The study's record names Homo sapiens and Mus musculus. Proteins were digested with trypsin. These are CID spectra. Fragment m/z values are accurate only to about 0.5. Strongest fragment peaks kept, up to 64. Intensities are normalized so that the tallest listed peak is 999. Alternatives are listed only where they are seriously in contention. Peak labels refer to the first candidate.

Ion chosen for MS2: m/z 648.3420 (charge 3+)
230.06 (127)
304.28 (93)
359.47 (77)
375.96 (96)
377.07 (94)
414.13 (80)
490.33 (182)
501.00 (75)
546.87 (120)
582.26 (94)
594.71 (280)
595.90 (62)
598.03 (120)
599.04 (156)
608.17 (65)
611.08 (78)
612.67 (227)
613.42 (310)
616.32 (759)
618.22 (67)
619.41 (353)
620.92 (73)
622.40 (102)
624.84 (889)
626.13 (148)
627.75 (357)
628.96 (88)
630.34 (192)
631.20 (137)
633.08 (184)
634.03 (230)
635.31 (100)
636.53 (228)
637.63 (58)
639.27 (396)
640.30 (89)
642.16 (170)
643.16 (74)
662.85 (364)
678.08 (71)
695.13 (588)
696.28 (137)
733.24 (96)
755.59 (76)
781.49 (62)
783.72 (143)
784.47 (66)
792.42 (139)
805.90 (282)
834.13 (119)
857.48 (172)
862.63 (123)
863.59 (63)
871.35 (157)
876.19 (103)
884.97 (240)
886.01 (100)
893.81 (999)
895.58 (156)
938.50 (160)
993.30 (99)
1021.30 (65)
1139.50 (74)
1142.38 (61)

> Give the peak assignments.
490.33 b2 | 546.87 b7^2+ | 619.41 b3 | 624.84 b8^2+ | 662.85 y12^2+ | 695.13 y7 | 696.28 y7 13C | 733.24 b4 | 783.72 y14^2+ | 805.90 b12^2+ | 884.97 b14^2+

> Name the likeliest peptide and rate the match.
[TMT6plex]-FLENC[Carbamidomethyl]QARPPPAGTR, near certain, 99%

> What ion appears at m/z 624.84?
For m/z 624.84, the assignment is b8^2+: the first 8 residues (FLENCQAR), charge 2+.

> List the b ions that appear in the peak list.
b2, b3, b4, b7, b8, b12 and b14.